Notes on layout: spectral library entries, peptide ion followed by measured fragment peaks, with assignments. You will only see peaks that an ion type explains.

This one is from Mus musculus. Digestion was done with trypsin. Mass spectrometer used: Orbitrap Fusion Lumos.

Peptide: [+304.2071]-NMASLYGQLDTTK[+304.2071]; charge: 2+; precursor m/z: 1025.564
-----
305.216 (0.512) = cleaved tag
419.257 (0.437) = b_1
451.320 (0.729) = y_1
550.294 (0.512) = b_2
552.375 (0.366) = y_2
621.342 (0.757) = b_3
653.418 (0.577) = y_3
708.372 (1.000) = b_4
768.445 (0.506) = y_4
821.452 (0.560) = b_5
-----
Probability correct: 0.99